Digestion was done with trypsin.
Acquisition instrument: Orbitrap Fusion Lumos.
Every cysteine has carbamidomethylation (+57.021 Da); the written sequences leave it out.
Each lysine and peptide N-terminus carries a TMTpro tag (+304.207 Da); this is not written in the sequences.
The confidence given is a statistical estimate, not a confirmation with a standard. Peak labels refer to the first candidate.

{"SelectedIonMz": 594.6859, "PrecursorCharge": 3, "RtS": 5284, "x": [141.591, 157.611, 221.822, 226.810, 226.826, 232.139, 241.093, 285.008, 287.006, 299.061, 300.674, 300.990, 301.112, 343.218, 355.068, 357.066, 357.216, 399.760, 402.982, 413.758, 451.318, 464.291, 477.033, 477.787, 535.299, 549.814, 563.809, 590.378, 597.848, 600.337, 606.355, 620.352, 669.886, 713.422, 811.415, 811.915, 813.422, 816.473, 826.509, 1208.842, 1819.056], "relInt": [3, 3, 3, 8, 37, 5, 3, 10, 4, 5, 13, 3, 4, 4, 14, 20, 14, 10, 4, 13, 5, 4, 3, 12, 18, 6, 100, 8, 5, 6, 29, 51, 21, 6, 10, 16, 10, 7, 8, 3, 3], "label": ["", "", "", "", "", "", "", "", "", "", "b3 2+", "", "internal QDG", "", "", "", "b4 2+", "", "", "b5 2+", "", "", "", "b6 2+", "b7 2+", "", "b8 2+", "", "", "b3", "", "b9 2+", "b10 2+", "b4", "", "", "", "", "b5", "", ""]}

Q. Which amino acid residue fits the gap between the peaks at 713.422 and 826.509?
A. Spacing 113.087 -> leucine or isoleucine (L/I), residue mass 113.084.

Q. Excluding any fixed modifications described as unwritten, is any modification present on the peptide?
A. No, nothing to report.

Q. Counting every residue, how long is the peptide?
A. Its length is 15 residues.

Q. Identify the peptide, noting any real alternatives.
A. THGLIQDGLVLAGAL - 99%